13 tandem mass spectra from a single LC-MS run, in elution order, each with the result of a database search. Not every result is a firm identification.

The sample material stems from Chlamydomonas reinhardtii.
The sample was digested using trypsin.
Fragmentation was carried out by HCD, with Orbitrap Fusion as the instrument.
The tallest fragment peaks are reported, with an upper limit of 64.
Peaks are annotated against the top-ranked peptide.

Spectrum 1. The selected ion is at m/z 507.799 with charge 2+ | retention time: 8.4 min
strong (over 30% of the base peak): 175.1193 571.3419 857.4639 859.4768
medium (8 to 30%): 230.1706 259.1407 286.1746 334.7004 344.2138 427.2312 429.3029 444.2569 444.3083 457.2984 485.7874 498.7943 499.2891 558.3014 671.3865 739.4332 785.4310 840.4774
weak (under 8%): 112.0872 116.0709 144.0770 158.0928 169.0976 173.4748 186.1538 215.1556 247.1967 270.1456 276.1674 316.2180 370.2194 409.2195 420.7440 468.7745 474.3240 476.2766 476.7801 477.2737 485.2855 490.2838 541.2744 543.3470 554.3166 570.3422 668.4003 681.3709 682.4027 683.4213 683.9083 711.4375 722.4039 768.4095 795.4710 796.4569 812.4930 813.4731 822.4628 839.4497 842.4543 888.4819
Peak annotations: {"175.1193": "y1 +R", "276.1674": "y2 +T", "444.2569": "y4 +PA", "558.3014": "y5 +N", "671.3865": "y6 +I", "344.2138": "b1 +(tmt)-N", "457.2984": "b2 +I", "571.3419": "b3 +N", "668.4003": "b4 +P", "739.4332": "b5 +A", "840.4774": "b6 +T", "158.0928": "y1-NH3", "259.1407": "y2-NH3", "427.2312": "y4-NH3", "541.2744": "y5-NH3", "554.3166": "b3-NH3", "722.4039": "b5-NH3", "822.4628": "b6-H2O", "316.2180": "a1", "429.3029": "a2", "543.3470": "a3", "711.4375": "a5", "498.7943": "precursor-H2O 2+", "499.2891": "precursor-NH3 2+", "169.0976": "internal-PA", "270.1456": "internal-PAT", "112.0872": "immonium R-NH3", "230.1706": "tag ion"}
Rank 1: (tmt)-NINPATR (near certain, 99%)
PTMs: a TMT 6/10/11-plex tag on the N-terminus; Monoisotopic mass: 1013.5821 Da; Source protein: 1,3-beta-glucan synthase (CHLRE_13g574900v5, A0A2K3CZX6); Neutral mass: 1013.583 Da

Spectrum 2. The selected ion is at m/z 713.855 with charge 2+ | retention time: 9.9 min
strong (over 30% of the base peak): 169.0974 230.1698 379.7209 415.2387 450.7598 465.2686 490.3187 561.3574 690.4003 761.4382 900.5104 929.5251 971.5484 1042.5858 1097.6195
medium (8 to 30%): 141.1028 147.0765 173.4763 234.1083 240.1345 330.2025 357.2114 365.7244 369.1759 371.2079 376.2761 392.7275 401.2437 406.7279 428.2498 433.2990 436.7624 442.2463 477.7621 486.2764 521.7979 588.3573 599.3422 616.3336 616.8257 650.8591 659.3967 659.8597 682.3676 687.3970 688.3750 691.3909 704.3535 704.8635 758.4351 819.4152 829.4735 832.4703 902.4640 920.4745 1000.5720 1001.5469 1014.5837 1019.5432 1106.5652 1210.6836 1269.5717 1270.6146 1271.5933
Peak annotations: {"147.0765": "y1 +Q", "234.1083": "y2 +S", "588.3573": "b4", "659.3967": "b5 +A", "819.4152": "b6 +C(cam)", "920.4745": "b7 +T", "1019.5432": "b8 +V", "1106.5652": "b9 +S", "902.4640": "b7-H2O", "230.1698": "tag ion"}
Rank 1: (tmt)-TVTGAC(cam)TVSSSQ (very likely, 90%)
PTMs: a TMT 6/10/11-plex tag on the N-terminus and carbamidomethylation on C6; Monoisotopic mass: 1425.6972 Da; Neutral mass: 1425.695 Da

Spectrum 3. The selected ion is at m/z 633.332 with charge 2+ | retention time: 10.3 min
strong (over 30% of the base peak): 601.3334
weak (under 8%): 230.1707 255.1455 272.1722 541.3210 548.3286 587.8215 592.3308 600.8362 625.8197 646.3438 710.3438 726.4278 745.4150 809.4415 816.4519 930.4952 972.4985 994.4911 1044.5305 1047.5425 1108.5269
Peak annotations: {"272.1722": "y2 +PR", "726.4278": "y7", "710.3438": "b4", "994.4911": "b7 +VAN", "255.1455": "y2-NH3", "646.3438": "b4-CH4SO", "745.4150": "b5-CH4SO", "816.4519": "b6-CH4SO", "930.4952": "b7-CH4SO", "601.3334": "precursor-CH4SO 2+", "230.1707": "tag ion"}
Rank 1: (tmt)-M(diox)M(ox)GIVANPR (toss-up, 40%) or other (toss-up, 60%)
Neutral mass: 1264.649 Da

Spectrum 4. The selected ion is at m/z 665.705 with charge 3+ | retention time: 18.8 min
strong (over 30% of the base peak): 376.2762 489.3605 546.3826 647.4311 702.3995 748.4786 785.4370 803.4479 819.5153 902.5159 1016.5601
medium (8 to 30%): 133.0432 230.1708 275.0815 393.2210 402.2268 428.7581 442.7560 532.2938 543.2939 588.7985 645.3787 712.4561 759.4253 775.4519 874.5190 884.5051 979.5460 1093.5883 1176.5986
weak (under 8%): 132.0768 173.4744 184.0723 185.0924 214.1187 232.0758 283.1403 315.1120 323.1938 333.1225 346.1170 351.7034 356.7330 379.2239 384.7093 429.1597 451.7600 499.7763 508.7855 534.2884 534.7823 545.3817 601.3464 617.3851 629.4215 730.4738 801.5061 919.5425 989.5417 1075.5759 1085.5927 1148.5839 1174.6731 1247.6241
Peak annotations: {"376.2762": "y1 +K(tmt)", "489.3605": "y2 +I", "546.3826": "y3 +G", "647.4311": "y4 +T", "748.4786": "y5 +T", "819.5153": "y6 +A", "979.5460": "y7 +C(cam)", "1093.5883": "y8 +N", "532.2938": "b3 +(tmt)-TSN", "645.3787": "b4 +L", "702.3995": "b5 +G", "803.4479": "b6 +T", "902.5159": "b7 +V", "1016.5601": "b8 +N", "1176.5986": "b9 +C(cam)", "1247.6241": "b10 +A", "629.4215": "y4-H2O", "730.4738": "y5-H2O", "801.5061": "y6-H2O", "1075.5759": "y8-H2O", "785.4370": "b6-H2O", "884.5051": "b7-H2O", "617.3851": "a4", "775.4519": "a6", "874.5190": "a7", "214.1187": "internal-VN", "232.0758": "internal-C(cam)A", "275.0815": "internal-NC(cam)", "315.1120": "internal-C(cam)AT-H2O", "333.1225": "internal-C(cam)AT", "346.1170": "internal-NC(cam)A", "133.0432": "immonium C(cam)", "230.1708": "tag ion"}
Rank 1: (tmt)-TSNLGTVNC(cam)ATTGIK(tmt) (near certain, 99%)
PTMs: a TMT 6/10/11-plex tag on the N-terminus, carbamidomethylation on C9 and a TMT 6/10/11-plex tag on K15; Monoisotopic mass: 1994.0872 Da; Neutral mass: 1994.093 Da

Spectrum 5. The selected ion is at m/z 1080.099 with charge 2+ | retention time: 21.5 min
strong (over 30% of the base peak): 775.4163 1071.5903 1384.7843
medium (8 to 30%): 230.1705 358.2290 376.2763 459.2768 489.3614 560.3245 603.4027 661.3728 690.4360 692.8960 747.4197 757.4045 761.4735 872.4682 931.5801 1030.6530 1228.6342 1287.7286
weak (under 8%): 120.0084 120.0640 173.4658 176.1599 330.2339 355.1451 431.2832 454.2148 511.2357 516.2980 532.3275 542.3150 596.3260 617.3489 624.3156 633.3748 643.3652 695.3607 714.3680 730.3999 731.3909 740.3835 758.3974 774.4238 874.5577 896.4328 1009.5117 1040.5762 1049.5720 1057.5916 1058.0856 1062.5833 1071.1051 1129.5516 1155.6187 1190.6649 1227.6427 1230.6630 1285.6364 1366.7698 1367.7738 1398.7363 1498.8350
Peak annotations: {"376.2763": "y1 +K(tmt)", "489.3614": "y2 +I", "603.4027": "y3 +N", "690.4360": "y4 +S", "761.4735": "y5 +A", "874.5577": "y6 +I", "931.5801": "y7 +G", "1030.6530": "y8 +V", "1287.7286": "y10 +PC(cam)", "1384.7843": "y11 +P", "692.8960": "y11 2+", "1498.8350": "y12 +N", "358.2290": "b1 +(tmt)-Q", "459.2768": "b2 +T", "560.3245": "b3 +T", "661.3728": "b4 +T", "775.4163": "b5 +N", "872.4682": "b6 +P", "1129.5516": "b8 +PC(cam)", "1285.6364": "b10 +VG", "1398.7363": "b11 +I", "1366.7698": "y11-H2O", "542.3150": "b3-H2O", "643.3652": "b4-H2O", "757.4045": "b5-H2O", "330.2339": "a1", "431.2832": "a2", "532.3275": "a3", "633.3748": "a4", "747.4197": "a5", "1071.5903": "precursor-NH3 2+", "355.1451": "internal-PPC(cam)", "454.2148": "internal-PPC(cam)V", "511.2357": "internal-PPC(cam)VG", "624.3156": "internal-PPC(cam)VGI", "230.1705": "tag ion"}
Rank 1: (tmt)-QTTTNPPC(cam)VGIASNIK(tmt) (near certain, 99%)
PTMs: a TMT 6/10/11-plex tag on the N-terminus, carbamidomethylation on C8 and a TMT 6/10/11-plex tag on K16; Monoisotopic mass: 2158.1822 Da; Neutral mass: 2158.183 Da

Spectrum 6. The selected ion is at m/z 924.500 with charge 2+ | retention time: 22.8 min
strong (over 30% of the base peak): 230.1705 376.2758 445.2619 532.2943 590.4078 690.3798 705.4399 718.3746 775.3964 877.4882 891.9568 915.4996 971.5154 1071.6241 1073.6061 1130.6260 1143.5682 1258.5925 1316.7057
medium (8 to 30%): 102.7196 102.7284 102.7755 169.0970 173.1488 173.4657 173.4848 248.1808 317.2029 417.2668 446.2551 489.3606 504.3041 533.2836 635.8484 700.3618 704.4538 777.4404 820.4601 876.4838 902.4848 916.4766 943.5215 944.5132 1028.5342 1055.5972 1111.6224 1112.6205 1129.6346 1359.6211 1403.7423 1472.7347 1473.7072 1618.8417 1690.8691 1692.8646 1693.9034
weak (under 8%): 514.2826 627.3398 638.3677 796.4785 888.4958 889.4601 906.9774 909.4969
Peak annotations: {"376.2758": "y1 +K(tmt)", "489.3606": "y2 +L", "590.4078": "y3 +T", "705.4399": "y4 +N(deam)", "820.4601": "y5 +D", "877.4882": "y6 +G", "1073.6061": "y8 +PV", "1130.6260": "y9 +G", "1316.7057": "y10 +W", "1403.7423": "y11 +S", "317.2029": "b1 +(tmt)-S", "445.2619": "b2 +Q", "532.2943": "b3 +S", "718.3746": "b4 +W", "775.3964": "b5 +G", "971.5154": "b7 +PV", "1028.5342": "b8 +G", "1143.5682": "b9 +D", "1258.5925": "b10 +N(deam)", "1472.7347": "b12 +TL", "1055.5972": "y8-H2O", "1112.6205": "y9-H2O", "514.2826": "b3-H2O", "700.3618": "b4-H2O", "417.2668": "a2", "504.3041": "a3", "690.3798": "a4", "943.5215": "a7", "915.4996": "precursor-H2O 2+", "230.1705": "tag ion"}
Rank 1: (tmt)-SQSWGPVGDN(deam)TLK(tmt) (near certain, 99%)
PTMs: a TMT 6/10/11-plex tag on the N-terminus, deamidation on N10 and a TMT 6/10/11-plex tag on K13; Monoisotopic mass: 1846.9831 Da; Neutral mass: 1846.985 Da

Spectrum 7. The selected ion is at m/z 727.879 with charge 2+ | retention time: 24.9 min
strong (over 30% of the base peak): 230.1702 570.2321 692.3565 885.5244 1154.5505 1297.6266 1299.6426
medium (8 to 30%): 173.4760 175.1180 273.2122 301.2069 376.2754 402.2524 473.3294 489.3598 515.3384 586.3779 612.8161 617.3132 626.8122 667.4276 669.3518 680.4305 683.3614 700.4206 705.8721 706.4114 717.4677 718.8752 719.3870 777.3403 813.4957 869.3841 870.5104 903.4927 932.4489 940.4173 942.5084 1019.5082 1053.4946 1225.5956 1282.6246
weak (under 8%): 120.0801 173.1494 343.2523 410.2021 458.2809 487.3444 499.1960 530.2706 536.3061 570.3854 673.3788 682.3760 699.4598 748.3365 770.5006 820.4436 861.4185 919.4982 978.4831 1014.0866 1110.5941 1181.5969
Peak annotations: nothing assigned
Rank 1: unassigned
Neutral mass: 1453.743 Da

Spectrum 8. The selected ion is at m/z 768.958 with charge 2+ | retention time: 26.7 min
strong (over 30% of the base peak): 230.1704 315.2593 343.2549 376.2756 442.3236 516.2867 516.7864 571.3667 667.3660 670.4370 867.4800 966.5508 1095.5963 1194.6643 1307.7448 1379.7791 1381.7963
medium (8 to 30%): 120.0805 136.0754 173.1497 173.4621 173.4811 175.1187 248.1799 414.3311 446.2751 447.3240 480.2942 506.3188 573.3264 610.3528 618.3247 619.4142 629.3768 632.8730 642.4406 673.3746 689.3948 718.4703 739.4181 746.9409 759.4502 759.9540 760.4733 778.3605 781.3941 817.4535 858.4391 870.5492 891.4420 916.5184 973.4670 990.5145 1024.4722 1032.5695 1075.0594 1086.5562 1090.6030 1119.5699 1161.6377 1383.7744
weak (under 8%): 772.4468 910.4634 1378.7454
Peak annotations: {"376.2756": "y1 +K(tmt)", "667.3660": "y4 +GM(diox)A", "867.4800": "y6 +VT", "966.5508": "y7 +V", "1095.5963": "y8 +E", "1194.6643": "y9 +V", "343.2549": "b1 +(tmt)-L", "442.3236": "b2 +V", "571.3667": "b3 +E", "670.4370": "b4 +V", "870.5492": "b6 +VT", "1090.6030": "b8 +GM(diox)", "1161.6377": "b9 +A", "315.2593": "a1", "414.3311": "a2", "642.4406": "a4", "759.9540": "precursor-H2O 2+", "230.1704": "tag ion"}
Rank 1: (tmt)-LVEVVTGM(diox)AK(tmt) (very likely, 90%)
PTMs: a TMT 6/10/11-plex tag on the N-terminus, dioxidation on M8 and a TMT 6/10/11-plex tag on K10; Monoisotopic mass: 1535.8999 Da; Source protein: Calcium-transporting ATPase (CHLRE_12g505350v5, A0A2K3D2Z5); Neutral mass: 1535.901 Da

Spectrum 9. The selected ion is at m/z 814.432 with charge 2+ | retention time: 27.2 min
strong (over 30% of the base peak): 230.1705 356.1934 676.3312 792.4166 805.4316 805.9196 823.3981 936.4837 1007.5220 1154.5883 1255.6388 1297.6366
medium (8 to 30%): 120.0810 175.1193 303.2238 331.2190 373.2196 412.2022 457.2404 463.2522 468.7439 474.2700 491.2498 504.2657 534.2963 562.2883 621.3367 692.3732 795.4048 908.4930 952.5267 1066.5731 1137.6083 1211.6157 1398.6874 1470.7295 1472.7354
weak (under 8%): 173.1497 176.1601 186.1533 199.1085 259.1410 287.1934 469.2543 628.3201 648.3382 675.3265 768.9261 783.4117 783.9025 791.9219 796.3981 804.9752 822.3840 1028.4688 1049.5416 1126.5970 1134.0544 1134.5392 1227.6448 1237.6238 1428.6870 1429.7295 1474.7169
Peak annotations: {"175.1193": "y1 +R", "373.2196": "y3 +PT", "474.2700": "y4 +T", "621.3367": "y5 +F", "692.3732": "y6 +A", "952.5267": "y8 +FL", "1066.5731": "y9 +N", "1137.6083": "y10 +A", "1297.6366": "y11 +C(cam)", "331.2190": "b1 +(tmt)-T", "491.2498": "b2 +C(cam)", "562.2883": "b3 +A", "676.3312": "b4 +N", "823.3981": "b5 +F", "936.4837": "b6 +L", "1007.5220": "b7 +A", "1154.5883": "b8 +F", "1255.6388": "b9 +T", "259.1410": "y2-NH3", "356.1934": "y3-NH3", "457.2404": "y4-NH3", "1049.5416": "y9-NH3", "1237.6238": "b9-H2O", "303.2238": "a1", "463.2522": "a2", "534.2963": "a3", "648.3382": "a4", "795.4048": "a5", "908.4930": "a6", "1126.5970": "a8", "1227.6448": "a9", "805.4316": "precursor-H2O 2+", "805.9196": "precursor-NH3 2+", "199.1085": "internal-TP", "120.0810": "immonium F", "230.1705": "tag ion"}
Rank 1: (tmt)-TC(cam)ANFLAFTPTR (near certain, 99%)
PTMs: a TMT 6/10/11-plex tag on the N-terminus and carbamidomethylation on C2; Monoisotopic mass: 1626.8391 Da; Neutral mass: 1626.849 Da

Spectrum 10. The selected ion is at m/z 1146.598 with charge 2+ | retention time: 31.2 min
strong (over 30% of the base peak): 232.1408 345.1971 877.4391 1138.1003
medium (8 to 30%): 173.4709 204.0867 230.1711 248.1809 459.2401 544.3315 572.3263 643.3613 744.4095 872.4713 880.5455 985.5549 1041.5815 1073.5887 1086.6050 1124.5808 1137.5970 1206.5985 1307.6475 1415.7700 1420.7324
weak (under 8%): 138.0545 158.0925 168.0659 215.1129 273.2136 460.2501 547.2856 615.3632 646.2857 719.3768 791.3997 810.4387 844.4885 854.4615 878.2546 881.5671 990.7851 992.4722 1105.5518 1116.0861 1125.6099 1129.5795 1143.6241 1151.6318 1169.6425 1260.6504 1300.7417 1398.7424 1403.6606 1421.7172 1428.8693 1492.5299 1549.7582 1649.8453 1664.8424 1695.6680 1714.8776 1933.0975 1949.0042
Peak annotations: {"232.1408": "y2 +GR", "460.2501": "y4 +LD", "547.2856": "y5 +S", "719.3768": "y7 +TA", "877.4391": "y9 +SA", "992.4722": "y10 +D", "1105.5518": "y11 +L", "1206.5985": "y12 +T", "1307.6475": "y13 +T", "1420.7324": "y14 +L", "1649.8453": "y16 +TQ", "345.1971": "b1 +(tmt)-N(deam)", "459.2401": "b2 +N", "572.3263": "b3 +L", "643.3613": "b4 +A", "744.4095": "b5 +T", "872.4713": "b6 +Q", "985.5549": "b7 +L", "1086.6050": "b8 +T", "1300.7417": "b10 +TL", "1415.7700": "b11 +D", "158.0925": "y1-NH3", "215.1129": "y2-NH3", "854.4615": "b6-H2O", "1169.6425": "b9-H2O", "1398.7424": "b11-NH3", "544.3315": "a3", "1137.5970": "precursor-H2O 2+", "1138.1003": "precursor-NH3 2+", "230.1711": "tag ion"}
Rank 1: (tmt)-N(deam)NLATQLTTLDSATASLDGR (very likely, 95%)
PTMs: a TMT 6/10/11-plex tag on the N-terminus and deamidation on N1; Monoisotopic mass: 2291.1808 Da; Source protein: Uncharacterized protein (CHLRE_06g298500v5, A0A2K3DQR9); Neutral mass: 2291.181 Da

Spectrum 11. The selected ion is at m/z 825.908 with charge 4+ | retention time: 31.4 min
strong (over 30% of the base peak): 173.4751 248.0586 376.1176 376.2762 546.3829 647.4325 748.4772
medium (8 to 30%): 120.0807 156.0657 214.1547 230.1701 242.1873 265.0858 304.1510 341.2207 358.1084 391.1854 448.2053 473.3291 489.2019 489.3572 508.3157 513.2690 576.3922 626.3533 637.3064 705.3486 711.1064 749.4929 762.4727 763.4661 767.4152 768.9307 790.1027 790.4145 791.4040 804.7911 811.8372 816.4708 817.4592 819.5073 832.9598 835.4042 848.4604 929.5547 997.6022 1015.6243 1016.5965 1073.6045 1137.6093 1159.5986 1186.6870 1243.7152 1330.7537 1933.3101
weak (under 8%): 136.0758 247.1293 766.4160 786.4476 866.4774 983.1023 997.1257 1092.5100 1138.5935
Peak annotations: {"376.2762": "y1 +K(tmt)", "489.3572": "y2 +L", "576.3922": "y3 +S", "762.4727": "y4 +W", "1015.6243": "y7 +PGV", "508.3157": "y7 2+", "766.4160": "y12 2+", "637.3064": "b3 +(tmt)-EDY", "835.4042": "b5 +PT", "997.6022": "y7-H2O", "120.0807": "immonium F", "136.0758": "immonium Y", "230.1701": "tag ion"}
Rank 1: (tmt)-EDYPTPC(cam)FASADQGDQTATPGVWSLK(tmt) via the M+1 peak (very likely, 90%)
PTMs: a TMT 6/10/11-plex tag on the N-terminus, carbamidomethylation on C7 and a TMT 6/10/11-plex tag on K26; Monoisotopic mass: 3298.5858 Da; Source protein: PKD/REJ-like domain-containing protein (CHLRE_14g625600v5, A0A2K3CYA4); Neutral mass: 3299.603 Da (M+1 peak)

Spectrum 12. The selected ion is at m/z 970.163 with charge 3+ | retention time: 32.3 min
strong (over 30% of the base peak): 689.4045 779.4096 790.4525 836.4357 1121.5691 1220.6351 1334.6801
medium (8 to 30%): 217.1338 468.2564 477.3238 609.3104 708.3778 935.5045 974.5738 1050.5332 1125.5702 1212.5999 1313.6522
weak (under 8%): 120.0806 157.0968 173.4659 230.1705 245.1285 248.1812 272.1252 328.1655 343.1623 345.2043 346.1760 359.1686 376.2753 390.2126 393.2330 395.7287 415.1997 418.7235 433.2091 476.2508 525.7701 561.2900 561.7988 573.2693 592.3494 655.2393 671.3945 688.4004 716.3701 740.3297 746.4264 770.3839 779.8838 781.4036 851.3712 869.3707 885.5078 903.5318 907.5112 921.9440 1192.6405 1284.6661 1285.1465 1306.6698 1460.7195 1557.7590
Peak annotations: {"609.3104": "y5", "708.3778": "y6 +V", "935.5045": "y9 +GAV", "468.2564": "y9 2+", "561.2900": "y10 2+ +W", "1050.5332": "b22 2+", "346.1760": "y6-NH3 2+", "1284.6661": "b27-NH3 2+", "230.1705": "tag ion"}
Rank 1: (tmt)-ASRQASGGAGGAAAPTASSWGAVVVSTM(ox)R via the M+2 peak (long shot, 35%) or other (likely, 65%)
Neutral mass: 2907.467 Da (M+2 peak)

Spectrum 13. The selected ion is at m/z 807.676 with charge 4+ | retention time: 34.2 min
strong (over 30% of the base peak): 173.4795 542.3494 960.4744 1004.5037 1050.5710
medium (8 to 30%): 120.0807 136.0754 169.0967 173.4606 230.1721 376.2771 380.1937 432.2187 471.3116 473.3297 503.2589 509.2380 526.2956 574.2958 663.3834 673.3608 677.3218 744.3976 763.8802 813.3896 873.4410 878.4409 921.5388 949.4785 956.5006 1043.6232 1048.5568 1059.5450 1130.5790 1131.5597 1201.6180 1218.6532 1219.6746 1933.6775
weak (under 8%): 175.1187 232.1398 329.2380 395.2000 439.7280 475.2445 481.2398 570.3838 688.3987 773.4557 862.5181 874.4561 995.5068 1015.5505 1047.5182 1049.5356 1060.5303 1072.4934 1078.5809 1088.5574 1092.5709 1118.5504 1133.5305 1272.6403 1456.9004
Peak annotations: {"175.1187": "y1 +R", "232.1398": "y2 +G", "432.2187": "y4 +AE", "503.2589": "y5 +A", "574.2958": "y6 +A", "673.3608": "y7 +V", "744.3976": "y8 +A", "873.4410": "y9 +E", "960.4744": "y10 +S", "1059.5450": "y11 +V", "1130.5790": "y12 +A", "1201.6180": "y13 +A", "1272.6403": "y14 +A", "1004.5037": "y23 2+", "1088.5574": "y25 2+ +PA", "471.3116": "b3 +(tmt)-AVA", "542.3494": "b4 +A", "921.5388": "b8", "1050.5710": "b9 +E", "1218.6532": "b11 +PA", "995.5068": "y23-H2O 2+", "169.0967": "internal-AP", "380.1937": "internal-PPGQ", "509.2380": "internal-PPGQE", "230.1721": "tag ion"}
Rank 1: (tmt)-AVAAPPGQEPAPPGSGPAATAAAVSEAVAAAEGR via the M+2 peak (near certain, 98%)
PTMs: a TMT 6/10/11-plex tag on the N-terminus; Monoisotopic mass: 3224.6629 Da; Source protein: Aminoacyl-transfer RNA synthetases class-II family profile domain-containing protein (CHLRE_02g142352v5, A0A2K3E417); Neutral mass: 3226.675 Da (M+2 peak)